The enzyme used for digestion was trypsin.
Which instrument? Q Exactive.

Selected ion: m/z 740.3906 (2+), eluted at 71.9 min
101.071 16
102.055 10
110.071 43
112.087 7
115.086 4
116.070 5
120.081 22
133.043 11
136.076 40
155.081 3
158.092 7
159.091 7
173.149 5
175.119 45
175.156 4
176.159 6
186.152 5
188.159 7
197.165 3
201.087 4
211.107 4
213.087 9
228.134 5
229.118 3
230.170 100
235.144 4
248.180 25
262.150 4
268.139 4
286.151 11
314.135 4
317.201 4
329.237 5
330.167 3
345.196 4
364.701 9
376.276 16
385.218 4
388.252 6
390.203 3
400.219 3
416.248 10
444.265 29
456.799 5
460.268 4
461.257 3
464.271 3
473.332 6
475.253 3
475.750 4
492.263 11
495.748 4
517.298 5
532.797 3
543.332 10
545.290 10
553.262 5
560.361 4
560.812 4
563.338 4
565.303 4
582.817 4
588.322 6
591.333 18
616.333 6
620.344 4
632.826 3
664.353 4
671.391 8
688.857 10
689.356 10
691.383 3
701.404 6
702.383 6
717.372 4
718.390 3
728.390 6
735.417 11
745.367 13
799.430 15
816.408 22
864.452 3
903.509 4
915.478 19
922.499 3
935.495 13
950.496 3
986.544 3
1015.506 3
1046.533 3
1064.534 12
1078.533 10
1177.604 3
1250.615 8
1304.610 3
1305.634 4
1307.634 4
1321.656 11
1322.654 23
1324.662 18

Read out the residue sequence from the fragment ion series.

The uncharged mass of the precursor at m/z 740.3906 (2+) is 1478.767 Da.

Starting from water plus a proton (19.018), the y series reads from the C-terminus:
y1 175.119: +156.101 = R
y(n) 565.303: +390.184 = a stretch of undetermined residues
y(n) 735.417: +170.114 = a gap, perhaps A + V, or G + L/I
y(n) 864.452: +129.035 = E
y(n) 935.495: +71.043 = A
y(n) 1064.534: +129.039 = E
Last y -> MH+ (whole peptide): 415.24 = W with the terminal +229.16

Stepping through the b ions from the N-terminus, beginning from a proton (1.007):
b1 416.248: +415.241 = W with the terminal +229.16
b2 545.290: +129.042 = E
b3 616.333: +71.043 = A
b4 745.367: +129.034 = E
b5 816.408: +71.041 = A
b6 915.478: +99.070 = V
b7 1078.533: +163.055 = Y
b8 1177.604: +99.071 = V
Difference between MH+ less water and the last b ion: 284.16 = a gap, perhaps Q + R

From b 1177.604, y 175.119 and the neutral mass: 128.06 = Q

The matched sequence, [+229.1629]-WEAEAVYVQR, has a theoretical mass of 1478.772 Da.

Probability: 99%
Peak assignments:
- 175.119: y(1)
- 565.303: y(4)
- 735.417: y(6)
- 864.452: y(7)
- 935.495: y(8)
- 1064.534: y(9)
- 416.248: b(1)
- 545.290: b(2)
- 616.333: b(3)
- 745.367: b(4)
- 816.408: b(5)
- 915.478: b(6)
- 1078.533: b(7)
- 1177.604: b(8)
- 158.092: y(1)-NH3
- 286.151: y(2)-NH3
- 385.218: y(3)-NH3
- 718.390: y(6)-NH3
- 1046.533: y(9)-H2O
- 388.252: a(1)
- 517.298: a(2)
- 717.372: a(4)
- 101.071: Q immonium
- 102.055: E immonium
- 112.087: R-NH3 immonium
- 136.076: Y immonium
- 159.091: W immonium
- 230.170: cleaved tag
Likely also present: [+229.1629]-DFVHFDDTSEPPTETVR [z=3] - b(2) 492.263, b(3) 591.333, b(4) 728.390, y(7) 799.430, y(9) 1015.506